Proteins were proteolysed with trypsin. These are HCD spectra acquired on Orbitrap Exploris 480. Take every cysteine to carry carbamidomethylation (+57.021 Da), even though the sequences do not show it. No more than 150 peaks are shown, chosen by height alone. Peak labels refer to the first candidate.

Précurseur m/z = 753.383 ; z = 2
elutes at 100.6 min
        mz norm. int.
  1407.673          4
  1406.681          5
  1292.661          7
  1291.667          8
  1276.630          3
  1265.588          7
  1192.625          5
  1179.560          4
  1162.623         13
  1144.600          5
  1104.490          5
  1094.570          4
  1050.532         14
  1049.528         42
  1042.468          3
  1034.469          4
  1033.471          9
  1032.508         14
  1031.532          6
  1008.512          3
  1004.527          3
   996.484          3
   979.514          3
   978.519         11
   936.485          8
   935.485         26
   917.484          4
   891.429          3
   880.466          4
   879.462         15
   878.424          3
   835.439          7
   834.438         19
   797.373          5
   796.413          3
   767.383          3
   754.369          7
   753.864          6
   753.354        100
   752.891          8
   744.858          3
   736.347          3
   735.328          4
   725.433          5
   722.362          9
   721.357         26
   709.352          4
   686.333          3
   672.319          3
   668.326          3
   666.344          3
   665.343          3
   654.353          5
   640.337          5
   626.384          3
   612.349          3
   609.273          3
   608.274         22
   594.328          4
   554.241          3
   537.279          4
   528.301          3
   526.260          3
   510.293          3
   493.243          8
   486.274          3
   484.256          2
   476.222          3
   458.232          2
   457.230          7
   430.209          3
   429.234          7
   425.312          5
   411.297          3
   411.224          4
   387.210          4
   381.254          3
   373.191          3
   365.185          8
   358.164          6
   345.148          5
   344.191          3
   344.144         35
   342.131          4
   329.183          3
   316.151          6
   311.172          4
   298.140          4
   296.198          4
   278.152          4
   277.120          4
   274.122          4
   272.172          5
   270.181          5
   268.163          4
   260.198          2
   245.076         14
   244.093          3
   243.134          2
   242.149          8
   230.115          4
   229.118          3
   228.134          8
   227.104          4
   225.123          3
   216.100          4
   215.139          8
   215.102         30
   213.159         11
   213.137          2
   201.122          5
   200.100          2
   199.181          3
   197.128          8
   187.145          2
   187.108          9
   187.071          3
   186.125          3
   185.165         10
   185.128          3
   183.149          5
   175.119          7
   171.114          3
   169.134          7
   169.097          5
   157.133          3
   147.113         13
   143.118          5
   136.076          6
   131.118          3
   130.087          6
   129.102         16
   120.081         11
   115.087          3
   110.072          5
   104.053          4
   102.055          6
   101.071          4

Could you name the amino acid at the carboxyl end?
Lysine (K)

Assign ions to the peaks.
147.113 y1 +K, 278.152 y2 +M, 365.185 y3 +S, 493.243 y4 +Q, 608.274 y5 +D, 721.357 y6 +I, 834.438 y7 +L, 935.485 y8 +T, 1049.528 y9 +N, 1291.667 y11 +EL, 1406.681 y12 +D, 215.102 b2 +VD, 344.144 b3 +E, 457.230 b4 +L, 672.319 b6 +NT, 129.102 y1-H2O, 130.087 y1-NH3, 476.222 y4-NH3, 1032.508 y9-NH3, 1144.600 y10-H2O, 554.241 b5-NH3, 996.484 b9-NH3, 187.108 a2, 316.151 a3, 429.234 a4, 744.858 prec-NH3(2+), 187.145 int(TL-CO), 197.128 int(TL-H2O), 201.122 int(ID-CO), 215.139 int(TL), 216.100 int(NT), 225.123 int(EL-H2O), 228.134 int(LN), 229.118 int(ID), 243.134 int(EL), 244.093 int(DQ), 245.076 int(DE), 311.172 int(LNT-H2O), 329.183 int(LNT), 101.071 immonium Q, 102.055 immonium E, 104.053 immonium M, 345.148 b3 isotope, 458.232 b4 isotope, 609.273 y5 isotope, 722.362 y6 isotope, 835.439 y7 isotope, 936.485 y8 isotope, 1050.532 y9 isotope, 1292.661 y11 isotope, 1407.673 y12 isotope

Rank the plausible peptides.
VDELNTLIDQSMK (prob. 99%)

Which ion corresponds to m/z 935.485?
m/z 935.485 is identified as y8, representing the last 8 residues (TLIDQSMK), charge 1+.

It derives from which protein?
Substrate-binding component of ABC transporter (pRL120775, Q1M342, Rhizobium johnstonii), residues 456 to 468; number of other genes with the same peptide: 10.

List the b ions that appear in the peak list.
b2, b3, b4 and b6.

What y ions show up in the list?
y1, y2, y3, y4, y5, y6, y7, y8, y9, y11 and y12.